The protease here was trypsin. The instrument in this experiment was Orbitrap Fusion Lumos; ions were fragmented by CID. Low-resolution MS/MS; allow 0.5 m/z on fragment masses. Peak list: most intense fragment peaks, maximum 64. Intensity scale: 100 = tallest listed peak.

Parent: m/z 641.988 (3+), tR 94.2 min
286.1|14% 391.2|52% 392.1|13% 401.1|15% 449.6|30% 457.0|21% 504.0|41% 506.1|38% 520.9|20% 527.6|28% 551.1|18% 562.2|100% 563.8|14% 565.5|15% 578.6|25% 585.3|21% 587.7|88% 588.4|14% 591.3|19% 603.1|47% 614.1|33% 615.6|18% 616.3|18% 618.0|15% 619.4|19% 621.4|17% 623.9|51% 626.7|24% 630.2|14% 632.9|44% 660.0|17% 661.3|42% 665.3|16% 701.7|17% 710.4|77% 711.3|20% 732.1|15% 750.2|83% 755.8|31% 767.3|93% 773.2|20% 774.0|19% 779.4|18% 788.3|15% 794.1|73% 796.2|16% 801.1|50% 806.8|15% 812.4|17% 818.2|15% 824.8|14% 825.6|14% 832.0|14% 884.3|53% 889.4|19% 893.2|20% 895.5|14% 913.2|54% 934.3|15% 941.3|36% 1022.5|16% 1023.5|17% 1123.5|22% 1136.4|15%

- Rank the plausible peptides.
  RMPEATDPLYFVIDEK (99%)

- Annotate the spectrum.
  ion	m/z
y3	391.2
y3 isotope	392.1
b7++	401.1
b8++	449.6
y4	504.0
b9++	506.1
y9++	562.2
b5 or y5-H2O	585.3
b10++	587.7
y5	603.1
b11++	661.3
b12-H2O++	701.7
b12++	710.4
y6	750.2
b13++	767.3
b7	801.1
b14++	824.8
y15++	884.3
b15++	889.4
y7	913.2
y9	1123.5

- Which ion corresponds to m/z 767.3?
  The ion b13++ accounts for m/z 767.3: the first 13 residues (RMPEATDPLYFVI), charge 2+.

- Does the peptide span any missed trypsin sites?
  Yes: after R1 (1 in all).

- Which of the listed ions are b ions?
  b7, b8, b9, b10, b11, b12, b13, b14 and b15.

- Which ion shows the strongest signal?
  The identity of the m/z 562.2 peak is y9++: the last 9 residues (PLYFVIDEK), charge 2+.